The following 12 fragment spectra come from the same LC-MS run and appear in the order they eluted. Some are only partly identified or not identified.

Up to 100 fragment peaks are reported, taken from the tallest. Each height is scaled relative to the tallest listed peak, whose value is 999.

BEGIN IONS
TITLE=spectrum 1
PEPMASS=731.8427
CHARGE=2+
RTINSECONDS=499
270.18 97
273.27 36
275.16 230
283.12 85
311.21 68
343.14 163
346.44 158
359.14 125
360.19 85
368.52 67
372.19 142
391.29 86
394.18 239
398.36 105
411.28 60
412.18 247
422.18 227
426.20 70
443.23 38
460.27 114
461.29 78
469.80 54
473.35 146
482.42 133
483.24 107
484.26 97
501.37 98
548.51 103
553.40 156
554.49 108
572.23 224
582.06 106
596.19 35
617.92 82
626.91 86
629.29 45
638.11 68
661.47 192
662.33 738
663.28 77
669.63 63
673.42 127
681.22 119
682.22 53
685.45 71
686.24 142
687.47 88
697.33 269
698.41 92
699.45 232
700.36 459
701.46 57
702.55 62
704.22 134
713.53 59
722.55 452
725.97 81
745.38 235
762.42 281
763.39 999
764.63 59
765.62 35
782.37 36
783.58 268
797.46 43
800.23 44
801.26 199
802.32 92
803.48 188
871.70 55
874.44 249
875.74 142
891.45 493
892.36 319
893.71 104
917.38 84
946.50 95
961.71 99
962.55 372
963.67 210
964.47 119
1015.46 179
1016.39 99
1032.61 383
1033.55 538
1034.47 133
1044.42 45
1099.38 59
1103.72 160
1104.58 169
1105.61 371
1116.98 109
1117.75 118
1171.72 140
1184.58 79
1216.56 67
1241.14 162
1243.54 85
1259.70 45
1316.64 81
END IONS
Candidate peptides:
1. SAAQ(deam)AAAQTNSN(deam)AAGK | 0.80
2. SAAQ(deam)AAAQTN(deam)SNAAGK | 0.20
The site of the modification is ambiguous.
Observed mass: 1461.671 Da
Peak assignments (first sequence): 763.39 y8; 662.33 y7; 1033.55 y11; 891.45 y9; 700.36 b8; 722.55 prec-H2O++; 962.55 y10; 892.36 y9 M+1; 874.44 y9-NH3; 412.18 b5-H2O; 745.38 y8-H2O; 275.16 y3; 572.23 b7; 963.67 y10 M+1; 1015.46 y11-H2O; 1104.58 y12; 1034.47 y11 M+1; 359.14 b4; 1016.39 y11-H2O M+1; 501.37 b6; 1316.64 b15; 461.29 y5; 663.28 y7 M+1; 1216.56 y13-NH3; 701.46 b8 M+1; 1259.70 b14; 443.23 y5-H2O

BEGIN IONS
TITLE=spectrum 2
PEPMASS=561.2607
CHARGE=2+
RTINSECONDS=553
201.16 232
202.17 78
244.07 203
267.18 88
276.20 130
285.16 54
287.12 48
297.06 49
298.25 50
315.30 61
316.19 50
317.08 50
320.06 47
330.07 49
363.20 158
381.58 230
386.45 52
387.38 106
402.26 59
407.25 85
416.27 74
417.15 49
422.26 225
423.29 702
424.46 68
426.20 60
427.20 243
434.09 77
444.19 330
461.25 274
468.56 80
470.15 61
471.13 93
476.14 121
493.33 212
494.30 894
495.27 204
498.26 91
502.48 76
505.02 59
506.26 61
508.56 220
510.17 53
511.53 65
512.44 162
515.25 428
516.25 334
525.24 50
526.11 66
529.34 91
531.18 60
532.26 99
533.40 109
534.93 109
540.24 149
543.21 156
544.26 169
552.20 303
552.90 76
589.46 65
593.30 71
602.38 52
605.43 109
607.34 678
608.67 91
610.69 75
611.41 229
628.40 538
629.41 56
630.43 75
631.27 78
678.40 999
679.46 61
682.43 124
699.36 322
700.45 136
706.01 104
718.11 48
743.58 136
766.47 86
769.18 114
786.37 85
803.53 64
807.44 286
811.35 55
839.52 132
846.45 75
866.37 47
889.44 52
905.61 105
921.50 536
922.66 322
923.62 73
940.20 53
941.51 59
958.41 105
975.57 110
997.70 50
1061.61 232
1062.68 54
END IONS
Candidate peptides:
1. AENEALAM(ox)Q(deam)K | 0.99
Precursor mass error: -0.2 ppm; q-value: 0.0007; Observed mass: 1120.507 Da
Peak assignments: 678.40 y6; 494.30 y4; 423.29 y3; 607.34 y5; 628.40 b6; 921.50 y8; 515.25 b5; 444.19 b4; 922.66 y8 M+1; 699.36 b7; 552.20 prec-H2O++; 807.44 y7; 461.25 y8++; 427.20 b4-NH3; 201.16 b2; 611.41 b6-NH3; 495.27 y4 M+1; 700.45 b7 M+1; 276.20 y2; 682.43 b7-NH3; 975.57 b9; 958.41 b9-NH3; 498.26 b5-NH3; 846.45 b8; 416.27 a4; 424.46 y3 M+1; 315.30 b3; 679.46 y6 M+1; 426.20 b4-H2O; 629.41 b6 M+1; 298.25 b3-NH3; 287.12 a3

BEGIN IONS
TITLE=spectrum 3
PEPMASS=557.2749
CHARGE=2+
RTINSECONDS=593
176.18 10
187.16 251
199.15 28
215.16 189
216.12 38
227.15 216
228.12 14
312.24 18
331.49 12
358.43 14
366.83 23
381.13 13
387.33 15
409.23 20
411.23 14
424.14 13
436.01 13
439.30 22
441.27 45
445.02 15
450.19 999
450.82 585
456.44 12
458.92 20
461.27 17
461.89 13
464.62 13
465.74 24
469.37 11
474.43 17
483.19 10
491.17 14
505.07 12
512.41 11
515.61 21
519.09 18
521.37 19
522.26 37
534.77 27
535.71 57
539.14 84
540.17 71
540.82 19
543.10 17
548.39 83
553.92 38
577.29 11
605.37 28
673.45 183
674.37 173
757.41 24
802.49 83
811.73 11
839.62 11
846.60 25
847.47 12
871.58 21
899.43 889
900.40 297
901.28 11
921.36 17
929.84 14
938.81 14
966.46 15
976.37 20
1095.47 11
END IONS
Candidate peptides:
1. TLPEPDGQEK | 0.70
2. something else | 0.30
Observed mass: 1112.535 Da
Peak assignments: 450.19 y8++; 899.43 y8; 900.40 y8 M+1; 187.16 a2; 215.16 b2; 673.45 y6; 548.39 prec-H2O++; 802.49 y7; 441.27 b4

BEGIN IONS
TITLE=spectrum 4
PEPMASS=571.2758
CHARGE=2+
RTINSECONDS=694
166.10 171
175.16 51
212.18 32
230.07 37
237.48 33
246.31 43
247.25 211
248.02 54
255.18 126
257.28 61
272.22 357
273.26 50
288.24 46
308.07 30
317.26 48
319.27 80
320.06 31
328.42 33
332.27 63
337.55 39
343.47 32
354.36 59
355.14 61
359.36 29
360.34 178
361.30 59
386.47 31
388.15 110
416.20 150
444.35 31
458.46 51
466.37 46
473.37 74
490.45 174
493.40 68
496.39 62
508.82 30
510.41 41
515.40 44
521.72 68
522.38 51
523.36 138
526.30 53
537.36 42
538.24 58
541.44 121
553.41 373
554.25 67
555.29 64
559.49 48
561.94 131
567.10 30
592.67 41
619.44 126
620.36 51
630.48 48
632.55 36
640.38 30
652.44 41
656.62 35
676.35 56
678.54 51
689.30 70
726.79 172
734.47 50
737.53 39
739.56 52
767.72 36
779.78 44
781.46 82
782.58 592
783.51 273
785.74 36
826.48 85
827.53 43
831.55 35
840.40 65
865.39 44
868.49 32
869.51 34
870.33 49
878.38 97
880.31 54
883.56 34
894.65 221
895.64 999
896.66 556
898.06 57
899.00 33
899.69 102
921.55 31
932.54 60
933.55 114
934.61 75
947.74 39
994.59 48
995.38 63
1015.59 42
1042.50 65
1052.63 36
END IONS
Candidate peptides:
1. VM(ox)IYQ(deam)DEVK | 0.99
Precursor mass error: -0.2 ppm; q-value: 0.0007; Observed mass: 1140.537 Da
Peak assignments: 895.64 y7; 782.58 y6; 896.66 y7 M+1; 783.51 y6 M+1; 247.25 b2; 360.34 b3; 490.45 y4; 523.36 b4; 619.44 y5; 473.37 y4-NH3; 332.27 a3; 361.30 b3 M+1; 620.36 y5 M+1; 246.31 y2; 652.44 b5

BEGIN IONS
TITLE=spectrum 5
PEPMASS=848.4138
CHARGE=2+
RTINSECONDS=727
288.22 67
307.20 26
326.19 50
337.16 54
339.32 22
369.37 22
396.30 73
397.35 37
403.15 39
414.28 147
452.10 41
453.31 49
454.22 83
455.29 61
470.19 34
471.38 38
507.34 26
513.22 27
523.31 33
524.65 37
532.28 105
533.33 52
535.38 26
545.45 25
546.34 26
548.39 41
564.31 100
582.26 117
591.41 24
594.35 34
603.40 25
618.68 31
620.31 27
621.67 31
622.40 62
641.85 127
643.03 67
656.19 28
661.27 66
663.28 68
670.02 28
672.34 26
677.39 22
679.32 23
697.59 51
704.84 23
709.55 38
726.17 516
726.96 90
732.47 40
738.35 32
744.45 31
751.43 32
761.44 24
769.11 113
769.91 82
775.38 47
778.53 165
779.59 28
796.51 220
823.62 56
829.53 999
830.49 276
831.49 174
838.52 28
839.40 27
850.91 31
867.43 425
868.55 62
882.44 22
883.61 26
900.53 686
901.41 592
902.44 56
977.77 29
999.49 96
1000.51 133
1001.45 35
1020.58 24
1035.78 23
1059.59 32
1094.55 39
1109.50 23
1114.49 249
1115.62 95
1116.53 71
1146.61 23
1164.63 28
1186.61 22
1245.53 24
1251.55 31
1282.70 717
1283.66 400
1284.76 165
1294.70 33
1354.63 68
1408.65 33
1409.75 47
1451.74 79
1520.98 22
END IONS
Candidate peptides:
1. SASPAPADVAPAQ(deam)EDLR | 0.99
Precursor mass error: +1.1 ppm; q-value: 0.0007; Observed mass: 1694.813 Da
Peak assignments: 829.53 y7; 1282.70 y12; 900.53 y8; 726.17 y14++; 867.43 b10; 1283.66 y12 M+1; 830.49 y7 M+1; 1114.49 y10; 796.51 b9; 778.53 b9-H2O; 414.28 b5; 641.85 y12++; 582.26 b7; 532.28 y4; 564.31 b7-H2O; 999.49 y9; 1115.62 y10 M+1; 396.30 b5-H2O; 288.22 y2; 661.27 y5; 868.55 b10 M+1; 732.47 y6; 403.15 y3; 1408.65 b15; 779.59 b9-H2O M+1; 1164.63 b13; 1146.61 b13-H2O; 679.32 b8-H2O; 882.44 y8-H2O

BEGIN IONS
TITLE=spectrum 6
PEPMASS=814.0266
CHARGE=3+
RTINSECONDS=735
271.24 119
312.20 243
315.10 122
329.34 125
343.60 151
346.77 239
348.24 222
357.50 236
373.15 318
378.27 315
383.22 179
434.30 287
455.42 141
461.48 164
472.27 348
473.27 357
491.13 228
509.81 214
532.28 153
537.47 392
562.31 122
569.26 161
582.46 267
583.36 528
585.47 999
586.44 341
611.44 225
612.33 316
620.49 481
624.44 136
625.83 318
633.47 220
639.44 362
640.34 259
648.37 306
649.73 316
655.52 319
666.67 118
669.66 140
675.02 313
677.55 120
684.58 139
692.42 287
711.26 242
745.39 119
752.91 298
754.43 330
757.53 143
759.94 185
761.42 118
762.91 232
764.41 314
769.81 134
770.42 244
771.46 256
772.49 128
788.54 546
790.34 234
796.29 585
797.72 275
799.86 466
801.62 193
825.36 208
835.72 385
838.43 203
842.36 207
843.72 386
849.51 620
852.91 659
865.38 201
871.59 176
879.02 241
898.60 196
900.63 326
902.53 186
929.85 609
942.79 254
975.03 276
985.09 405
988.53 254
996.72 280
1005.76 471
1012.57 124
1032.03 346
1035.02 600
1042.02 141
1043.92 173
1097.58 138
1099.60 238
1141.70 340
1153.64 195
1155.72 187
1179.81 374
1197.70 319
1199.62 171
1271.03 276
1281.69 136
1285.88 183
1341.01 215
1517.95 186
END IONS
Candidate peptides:
1. NEEVLVSAYANDGAPDHETASNH | 0.99
Precursor mass error: +0.2 ppm; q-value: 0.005; Observed mass: 2439.058 Da
Peak assignments: 585.47 b5; 1005.76 b9; 799.86 y15++; 985.09 y19++; 835.72 y16++; 472.27 b4; 586.44 b5 M+1; 373.15 b3; 625.83 y12++; 771.46 b7; 988.53 b9-NH3; 879.02 y17++; 684.58 b6; 772.49 b7 M+1

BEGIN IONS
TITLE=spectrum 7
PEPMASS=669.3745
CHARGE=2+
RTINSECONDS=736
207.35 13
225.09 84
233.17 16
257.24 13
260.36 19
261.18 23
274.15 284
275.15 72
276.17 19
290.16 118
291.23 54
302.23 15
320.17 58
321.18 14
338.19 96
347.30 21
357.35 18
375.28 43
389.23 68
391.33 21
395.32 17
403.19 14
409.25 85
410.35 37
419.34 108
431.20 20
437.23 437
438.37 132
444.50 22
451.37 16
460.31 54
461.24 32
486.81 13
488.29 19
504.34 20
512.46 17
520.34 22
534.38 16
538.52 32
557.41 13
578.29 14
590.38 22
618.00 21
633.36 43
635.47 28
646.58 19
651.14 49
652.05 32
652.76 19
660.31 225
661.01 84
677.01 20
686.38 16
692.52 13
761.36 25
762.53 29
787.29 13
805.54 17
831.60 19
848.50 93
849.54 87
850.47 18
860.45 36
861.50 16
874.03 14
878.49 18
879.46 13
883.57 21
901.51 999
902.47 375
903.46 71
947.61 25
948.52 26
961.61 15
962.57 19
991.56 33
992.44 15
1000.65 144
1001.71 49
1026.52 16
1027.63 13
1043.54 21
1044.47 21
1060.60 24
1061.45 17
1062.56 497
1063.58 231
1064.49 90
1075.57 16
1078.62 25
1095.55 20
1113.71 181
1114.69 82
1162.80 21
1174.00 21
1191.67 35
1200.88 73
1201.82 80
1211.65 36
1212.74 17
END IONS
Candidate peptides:
1. HSLVPQSQ(deam)ISLK | 0.70
2. HSLVPQ(deam)SQISLK | 0.25
The site of the modification is ambiguous.
Observed mass: 1336.734 Da
Peak assignments (first sequence): 901.51 y8; 437.23 b4; 902.47 y8 M+1; 660.31 prec-H2O++; 1113.71 y10; 1000.65 y9; 438.37 b4 M+1; 419.34 b4-H2O; 338.19 b3; 409.25 a4; 225.09 b2; 1114.69 y10 M+1; 320.17 b3-H2O; 460.31 y4; 1001.71 y9 M+1; 860.45 b8-H2O; 1191.67 b11; 991.56 b9; 1078.62 b10; 1060.60 b10-H2O; 347.30 y3; 883.57 y8-H2O; 992.44 b9 M+1

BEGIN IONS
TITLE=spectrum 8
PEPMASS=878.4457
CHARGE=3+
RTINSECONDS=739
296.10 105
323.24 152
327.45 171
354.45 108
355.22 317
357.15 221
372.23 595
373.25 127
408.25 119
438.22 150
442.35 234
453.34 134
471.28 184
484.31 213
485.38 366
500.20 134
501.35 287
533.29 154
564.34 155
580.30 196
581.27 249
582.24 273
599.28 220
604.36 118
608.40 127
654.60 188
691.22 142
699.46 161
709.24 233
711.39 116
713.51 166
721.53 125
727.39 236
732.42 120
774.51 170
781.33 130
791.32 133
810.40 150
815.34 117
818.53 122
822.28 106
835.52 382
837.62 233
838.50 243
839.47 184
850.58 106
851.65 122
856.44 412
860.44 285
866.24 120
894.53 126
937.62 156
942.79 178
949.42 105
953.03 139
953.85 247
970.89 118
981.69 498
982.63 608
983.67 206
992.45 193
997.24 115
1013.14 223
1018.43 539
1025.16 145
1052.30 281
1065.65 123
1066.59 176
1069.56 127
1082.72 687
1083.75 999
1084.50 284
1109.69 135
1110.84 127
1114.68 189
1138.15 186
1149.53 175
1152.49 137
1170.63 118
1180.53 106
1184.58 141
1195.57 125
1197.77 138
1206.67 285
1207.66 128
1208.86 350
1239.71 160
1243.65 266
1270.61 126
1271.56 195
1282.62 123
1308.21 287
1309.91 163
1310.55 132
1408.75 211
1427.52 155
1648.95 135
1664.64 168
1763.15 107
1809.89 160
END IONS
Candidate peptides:
1. VGSPQEEQ(deam)NVQETPKPWVVQPQK | 0.70
2. VGSPQEEQN(deam)VQETPKPWVVQPQK | 0.10
3. VGSPQEEQNVQETPKPWVVQ(deam)PQK | 0.10
The site of the modification is ambiguous.
Observed mass: 2632.315 Da
Peak assignments (first sequence): 1082.72 y18++; 372.23 y3; 1018.43 y17++ or b18++; 981.69 y8; 856.44 b8; 1206.67 y10; 581.27 b6-NH3 or y5-H2O; 838.50 b8-H2O; 727.39 b7; 599.28 y5 or b11++; 580.30 b6-H2O; 654.60 y11++; 1427.52 b13; 323.24 b4-H2O; 1197.77 b11; 1109.69 y9; 500.20 y4; 1207.66 y10 M+1; 1069.56 b10; 373.25 y3 M+1; 1195.57 y20++; 1180.53 b21++ or b11-NH3

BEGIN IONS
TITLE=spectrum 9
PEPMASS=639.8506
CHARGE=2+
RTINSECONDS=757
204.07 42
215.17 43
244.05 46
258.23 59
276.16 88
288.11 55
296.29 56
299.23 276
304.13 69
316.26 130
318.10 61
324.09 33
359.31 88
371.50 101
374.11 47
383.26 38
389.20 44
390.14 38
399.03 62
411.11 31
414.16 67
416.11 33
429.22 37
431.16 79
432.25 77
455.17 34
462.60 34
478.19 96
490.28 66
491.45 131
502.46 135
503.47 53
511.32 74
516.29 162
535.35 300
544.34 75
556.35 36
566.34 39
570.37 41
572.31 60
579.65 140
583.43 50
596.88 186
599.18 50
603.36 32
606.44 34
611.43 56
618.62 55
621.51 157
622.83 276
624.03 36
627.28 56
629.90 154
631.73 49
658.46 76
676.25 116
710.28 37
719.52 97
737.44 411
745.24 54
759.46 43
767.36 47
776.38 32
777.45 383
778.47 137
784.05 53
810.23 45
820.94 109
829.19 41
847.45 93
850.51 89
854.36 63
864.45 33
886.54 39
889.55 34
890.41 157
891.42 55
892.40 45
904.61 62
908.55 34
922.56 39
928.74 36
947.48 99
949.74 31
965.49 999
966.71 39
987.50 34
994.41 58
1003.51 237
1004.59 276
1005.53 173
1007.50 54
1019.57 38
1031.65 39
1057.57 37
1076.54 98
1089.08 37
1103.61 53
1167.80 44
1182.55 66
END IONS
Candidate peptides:
1. FKLITEDVQ(deam)GK | 0.95
Precursor mass error: -0.1 ppm; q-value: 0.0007; Observed mass: 1277.687 Da
Peak assignments: 777.45 y7; 1003.51 y9; 890.41 y8; 778.47 y7 M+1; 502.46 b4 or y9++; 676.25 y6; 847.45 b7; 276.16 b2; 432.25 y4; 258.23 b2-H2O; 891.42 y8 M+1; 389.20 b3; 204.07 y2; 1057.57 b9-H2O; 603.36 b5

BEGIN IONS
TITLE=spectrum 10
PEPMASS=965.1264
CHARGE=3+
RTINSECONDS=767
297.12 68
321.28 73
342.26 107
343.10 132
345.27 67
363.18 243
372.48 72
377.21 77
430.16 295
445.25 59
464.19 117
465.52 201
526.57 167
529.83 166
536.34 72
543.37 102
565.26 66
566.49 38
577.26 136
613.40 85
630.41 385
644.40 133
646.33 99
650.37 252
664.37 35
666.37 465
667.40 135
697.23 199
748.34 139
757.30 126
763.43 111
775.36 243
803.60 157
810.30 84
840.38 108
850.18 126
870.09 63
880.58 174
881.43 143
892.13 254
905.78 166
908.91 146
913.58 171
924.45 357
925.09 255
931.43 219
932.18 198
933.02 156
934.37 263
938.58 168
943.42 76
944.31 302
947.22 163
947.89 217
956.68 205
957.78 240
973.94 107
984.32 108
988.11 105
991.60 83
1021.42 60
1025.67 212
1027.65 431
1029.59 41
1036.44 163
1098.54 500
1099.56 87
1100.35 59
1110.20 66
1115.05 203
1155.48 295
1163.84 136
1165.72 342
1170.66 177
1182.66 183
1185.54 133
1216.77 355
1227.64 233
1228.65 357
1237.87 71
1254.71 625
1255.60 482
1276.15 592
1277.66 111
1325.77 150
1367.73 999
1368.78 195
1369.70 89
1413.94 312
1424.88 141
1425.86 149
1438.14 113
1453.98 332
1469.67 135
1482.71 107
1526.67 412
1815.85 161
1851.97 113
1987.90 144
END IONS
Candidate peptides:
1. SAALSPNYDHVVLGGGQEAM(ox)DVTTTSTR | 0.99
Precursor mass error: +0.5 ppm; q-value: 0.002; Observed mass: 2892.357 Da
Peak assignments: 1367.73 b13; 1254.71 b12; 1276.15 y24++; 1098.54 y10; 1255.60 b12 M+1; 666.37 y6; 1027.65 y9; 1526.67 y15; 430.16 b5; 1155.48 b11; 934.37 b19++; 925.09 b19-H2O++; 363.18 y3; 1227.64 y11; 1368.78 b13 M+1; 880.58 y8; 1425.86 b14 M+1; 1424.88 b14; 1469.67 y14; 667.40 y6 M+1; 343.10 b4; 464.19 y4; 988.11 y19++; 1099.56 y10 M+1; 613.40 a7; 321.28 b7++; 345.27 y3-H2O; 565.26 y5; 870.09 y17++

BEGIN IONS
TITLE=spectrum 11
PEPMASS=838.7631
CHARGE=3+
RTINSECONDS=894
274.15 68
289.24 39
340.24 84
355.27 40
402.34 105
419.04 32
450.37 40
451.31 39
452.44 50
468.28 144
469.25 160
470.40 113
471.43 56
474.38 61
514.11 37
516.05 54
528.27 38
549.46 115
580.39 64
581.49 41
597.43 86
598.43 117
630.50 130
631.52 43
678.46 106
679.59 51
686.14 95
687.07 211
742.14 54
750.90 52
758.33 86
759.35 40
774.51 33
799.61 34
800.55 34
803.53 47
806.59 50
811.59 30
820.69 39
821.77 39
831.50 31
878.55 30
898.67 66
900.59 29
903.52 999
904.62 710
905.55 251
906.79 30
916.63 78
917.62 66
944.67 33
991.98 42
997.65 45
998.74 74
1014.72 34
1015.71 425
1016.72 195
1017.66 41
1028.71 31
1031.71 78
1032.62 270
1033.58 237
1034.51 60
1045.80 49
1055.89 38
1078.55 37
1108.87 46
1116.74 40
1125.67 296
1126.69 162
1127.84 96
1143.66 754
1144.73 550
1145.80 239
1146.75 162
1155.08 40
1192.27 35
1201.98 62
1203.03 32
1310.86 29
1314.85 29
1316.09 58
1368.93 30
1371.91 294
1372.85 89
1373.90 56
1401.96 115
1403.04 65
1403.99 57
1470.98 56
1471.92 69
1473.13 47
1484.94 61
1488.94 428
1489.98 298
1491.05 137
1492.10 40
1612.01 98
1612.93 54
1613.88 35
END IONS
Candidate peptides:
1. ESESLKELVQPEIQ(deam)PQEFLNR | 0.95
Precursor mass error: +1.0 ppm; Observed mass: 2513.267 Da
Peak assignments: 903.52 y7; 1143.66 b10; 904.62 y7 M+1; 1144.73 b10 M+1; 1015.71 b9; 1125.67 b10-H2O; 1371.91 y11; 1032.62 y8; 1016.72 b9 M+1; 1126.69 b10-H2O M+1; 549.46 y4; 678.46 y5; 402.34 y3; 1612.01 b14; 1372.85 y11 M+1; 916.63 b8; 898.67 b8-H2O; 1612.93 b14 M+1; 679.59 y5 M+1; 803.53 b7; 997.65 b9-H2O; 289.24 y2; 1014.72 y8-H2O

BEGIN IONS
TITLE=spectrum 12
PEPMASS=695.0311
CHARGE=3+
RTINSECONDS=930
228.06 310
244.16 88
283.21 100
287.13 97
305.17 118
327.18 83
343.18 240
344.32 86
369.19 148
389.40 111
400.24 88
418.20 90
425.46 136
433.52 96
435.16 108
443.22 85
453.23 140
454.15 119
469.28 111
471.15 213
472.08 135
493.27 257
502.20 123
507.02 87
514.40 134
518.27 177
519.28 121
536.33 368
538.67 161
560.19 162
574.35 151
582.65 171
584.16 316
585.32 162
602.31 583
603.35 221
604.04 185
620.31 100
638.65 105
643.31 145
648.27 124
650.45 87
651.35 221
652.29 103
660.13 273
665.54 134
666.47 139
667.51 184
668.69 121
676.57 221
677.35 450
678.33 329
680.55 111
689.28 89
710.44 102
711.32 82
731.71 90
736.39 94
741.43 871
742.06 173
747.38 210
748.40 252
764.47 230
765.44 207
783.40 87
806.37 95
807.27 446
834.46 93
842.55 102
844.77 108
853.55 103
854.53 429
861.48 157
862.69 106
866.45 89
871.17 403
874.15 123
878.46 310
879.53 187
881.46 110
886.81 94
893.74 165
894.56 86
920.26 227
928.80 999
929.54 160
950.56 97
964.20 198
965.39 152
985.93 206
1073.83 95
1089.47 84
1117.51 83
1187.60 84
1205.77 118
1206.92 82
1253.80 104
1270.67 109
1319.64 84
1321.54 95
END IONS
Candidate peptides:
1. GGLN(deam)GAMYLPSKELDYLIK | 0.98
Precursor mass error: +0.4 ppm; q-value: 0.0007; Observed mass: 2082.071 Da
Peak assignments: 928.80 y16++; 741.43 y12++; 602.31 b7; 807.27 y13++; 871.17 y15++; 536.33 y4; 584.16 b7-H2O; 228.06 b3; 878.46 b9; 343.18 b4; 764.47 y6; 651.35 y5; 471.15 b6; 879.53 b9 M+1; 585.32 b7-H2O M+1; 453.23 b6-H2O; 1205.77 y10; 652.29 y5 M+1; 842.55 y14++; 400.24 b5; 443.22 a6; 1319.64 b13; 1206.92 y10 M+1

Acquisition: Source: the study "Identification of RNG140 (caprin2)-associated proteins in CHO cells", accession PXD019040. The biological material was derived from Rattus norvegicus. The sample: strain: CHO; material: cells; genotype: stable expression of RNG140-GFP; treatment: anti-GFP immunoprecipitation; extract: immunoprecipitate, in-gel trypsin digest. Enzymatic digestion was performed using trypsin. What were the spectra measured on? LTQ Orbitrap Elite. Expect fragment mass errors of up to 0.5 m/z.